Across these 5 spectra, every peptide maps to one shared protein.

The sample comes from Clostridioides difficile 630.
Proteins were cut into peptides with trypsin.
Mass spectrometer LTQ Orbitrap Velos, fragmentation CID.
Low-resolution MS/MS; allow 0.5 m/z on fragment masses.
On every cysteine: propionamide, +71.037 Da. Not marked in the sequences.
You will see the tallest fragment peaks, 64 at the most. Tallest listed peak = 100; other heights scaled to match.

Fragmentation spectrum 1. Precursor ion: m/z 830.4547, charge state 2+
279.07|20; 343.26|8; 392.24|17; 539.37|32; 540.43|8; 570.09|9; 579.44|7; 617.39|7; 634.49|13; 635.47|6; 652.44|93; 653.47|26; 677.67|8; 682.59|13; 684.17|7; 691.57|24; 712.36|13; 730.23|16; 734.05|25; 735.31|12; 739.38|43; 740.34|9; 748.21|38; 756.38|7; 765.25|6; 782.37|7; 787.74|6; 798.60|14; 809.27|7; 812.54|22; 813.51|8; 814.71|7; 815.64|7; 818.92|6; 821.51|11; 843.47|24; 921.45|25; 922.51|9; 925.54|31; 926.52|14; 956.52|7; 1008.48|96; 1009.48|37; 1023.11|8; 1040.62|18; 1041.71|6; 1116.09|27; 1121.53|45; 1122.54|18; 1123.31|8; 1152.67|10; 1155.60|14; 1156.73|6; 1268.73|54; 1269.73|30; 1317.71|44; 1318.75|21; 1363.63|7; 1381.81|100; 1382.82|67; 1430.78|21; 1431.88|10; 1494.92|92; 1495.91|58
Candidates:
* TKLPVISWDDILIM[Oxidation] | 0.99
Fragment matches:
ion	m/z
y2	279.07
b3	343.26
y3	392.24
b5	539.37
b5 isotope	540.43
b6-H2O	634.49
b6	652.44
b6 isotope	653.47
b12++	691.57
y6	735.31
b7	739.38
b7 isotope	740.34
b13++	748.21
parent-H2O++	821.51
y7	921.45
y7 isotope	922.51
b8	925.54
b8 isotope	926.52
y8	1008.48
y8 isotope	1009.48
b9	1040.62
b9 isotope	1041.71
y9	1121.53
y9 isotope	1122.54
b10	1155.60
b10 isotope	1156.73
b11	1268.73
b11 isotope	1269.73
y11	1317.71
y11 isotope	1318.75
b12-H2O	1363.63
b12	1381.81
b12 isotope	1382.82
y12	1430.78
y12 isotope	1431.88
b13	1494.92
b13 isotope	1495.91

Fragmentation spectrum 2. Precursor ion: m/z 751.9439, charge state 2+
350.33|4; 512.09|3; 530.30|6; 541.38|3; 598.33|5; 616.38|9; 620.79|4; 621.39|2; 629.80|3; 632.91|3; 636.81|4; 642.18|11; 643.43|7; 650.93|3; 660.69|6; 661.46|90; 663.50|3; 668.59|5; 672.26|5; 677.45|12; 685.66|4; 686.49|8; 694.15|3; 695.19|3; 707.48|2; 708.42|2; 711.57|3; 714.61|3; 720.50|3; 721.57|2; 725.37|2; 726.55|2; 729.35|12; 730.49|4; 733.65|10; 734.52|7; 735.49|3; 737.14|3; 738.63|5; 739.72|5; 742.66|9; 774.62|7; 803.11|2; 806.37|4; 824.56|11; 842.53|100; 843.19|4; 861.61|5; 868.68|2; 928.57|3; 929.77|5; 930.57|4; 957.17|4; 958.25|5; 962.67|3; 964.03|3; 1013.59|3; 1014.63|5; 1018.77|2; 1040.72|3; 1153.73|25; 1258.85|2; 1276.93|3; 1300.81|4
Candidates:
* LLKDATSIPTIFAL | 0.99
Fragment matches:
ion	m/z
y3	350.33
b5	541.38
b6 or b12-H2O++	642.18
y6	661.46
b13-H2O++	677.45
b13++ or y13-H2O++	686.49
b7-H2O	711.57
b7	729.35
b7 isotope	730.49
parent-H2O++	742.66
y7	774.62
b8-H2O	824.56
b8	842.53
y8	861.61
y9	962.67
b10	1040.72
b11	1153.73
y12-H2O	1258.85
b12	1300.81

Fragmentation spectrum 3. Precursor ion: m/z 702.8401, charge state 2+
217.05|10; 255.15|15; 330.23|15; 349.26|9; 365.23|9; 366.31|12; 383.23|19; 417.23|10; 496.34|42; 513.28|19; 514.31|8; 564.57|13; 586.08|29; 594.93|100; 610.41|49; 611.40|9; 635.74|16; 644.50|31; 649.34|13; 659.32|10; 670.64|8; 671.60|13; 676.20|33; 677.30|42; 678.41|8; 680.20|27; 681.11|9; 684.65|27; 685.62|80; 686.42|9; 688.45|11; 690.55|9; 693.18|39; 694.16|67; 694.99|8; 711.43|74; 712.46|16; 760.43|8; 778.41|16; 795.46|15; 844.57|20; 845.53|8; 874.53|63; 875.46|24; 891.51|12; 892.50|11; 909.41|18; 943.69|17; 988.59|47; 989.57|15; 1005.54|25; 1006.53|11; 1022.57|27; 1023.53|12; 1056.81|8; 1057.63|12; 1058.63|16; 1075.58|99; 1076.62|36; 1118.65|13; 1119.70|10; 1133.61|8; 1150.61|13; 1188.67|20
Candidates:
* SEISNYTNIQHV | 0.99
Fragment matches:
ion	m/z
b2	217.05
y2	255.15
b3	330.23
y3-H2O	365.23
y3	383.23
b4	417.23
y4	496.34
b5-H2O	513.28
y10++	594.93
y5	610.41
y5 isotope	611.40
b11++	644.50
y11++	659.32
b6-NH3	677.30
b6-NH3 isotope	678.41
parent-H2O++	694.16
y6	711.43
y6 isotope	712.46
b7-NH3	778.41
b7	795.46
y7	874.53
y7 isotope	875.46
b8-H2O	891.51
b8	909.41
y8	988.59
y8 isotope	989.57
b9-NH3	1005.54
b9-NH3 isotope	1006.53
b9	1022.57
b9 isotope	1023.53
y9	1075.58
y9 isotope	1076.62
b10-NH3	1133.61
b10	1150.61
y10	1188.67

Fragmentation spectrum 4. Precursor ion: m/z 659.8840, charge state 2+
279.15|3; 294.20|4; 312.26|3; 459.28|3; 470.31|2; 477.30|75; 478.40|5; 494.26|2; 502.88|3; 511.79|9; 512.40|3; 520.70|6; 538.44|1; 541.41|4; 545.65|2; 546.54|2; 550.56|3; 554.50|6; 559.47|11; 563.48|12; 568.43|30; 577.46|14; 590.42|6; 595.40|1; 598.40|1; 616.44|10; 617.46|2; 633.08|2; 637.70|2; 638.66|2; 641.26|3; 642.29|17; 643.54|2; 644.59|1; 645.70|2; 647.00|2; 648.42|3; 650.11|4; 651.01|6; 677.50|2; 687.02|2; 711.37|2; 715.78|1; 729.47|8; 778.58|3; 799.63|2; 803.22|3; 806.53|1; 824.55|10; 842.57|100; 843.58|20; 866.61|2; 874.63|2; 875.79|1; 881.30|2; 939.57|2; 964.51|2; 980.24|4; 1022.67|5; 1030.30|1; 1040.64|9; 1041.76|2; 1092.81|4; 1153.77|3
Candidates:
* LLKDATSIPTIF | 0.99
Fragment matches:
ion	m/z
y2	279.15
y4-H2O	459.28
y4	477.30
y4 isotope	478.40
b5	541.41
b11-H2O++	568.43
b11++	577.46
y5	590.42
b6	642.29
parent-H2O++	651.01
y6	677.50
b7	729.47
y7	778.58
b8-H2O	824.55
b8	842.57
b8 isotope	843.58
b9	939.57
y9	964.51
b10-H2O	1022.67
b10	1040.64
b10 isotope	1041.76
b11	1153.77

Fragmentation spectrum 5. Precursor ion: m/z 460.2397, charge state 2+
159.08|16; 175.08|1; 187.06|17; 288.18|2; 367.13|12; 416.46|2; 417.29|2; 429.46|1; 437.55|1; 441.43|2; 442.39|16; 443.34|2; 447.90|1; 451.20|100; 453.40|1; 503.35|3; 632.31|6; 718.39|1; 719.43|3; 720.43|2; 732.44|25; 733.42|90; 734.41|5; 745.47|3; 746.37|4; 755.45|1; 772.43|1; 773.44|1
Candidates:
* SVTEENLK | 0.99
Fragment matches:
ion	m/z
a2	159.08
b2	187.06
b3	288.18
y6++	367.13
b4	417.29
parent-H2O++	451.20
y4	503.35
y6	733.42
y6 isotope	734.41
a7	745.47
b7-H2O	755.45
b7	773.44

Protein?
Oxidative stress glutamate synthase (CD630_08280, Q18A21).

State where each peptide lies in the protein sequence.
TKLPVISWDDILIM (110-123), SVTEENLK (215-222), LLKDATSIPTIF (334-345), LLKDATSIPTIFAL (334-347), SEISNYTNIQHV (469-480).

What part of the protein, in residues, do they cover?
They cover 10% of the protein, 48 of its 480 residues.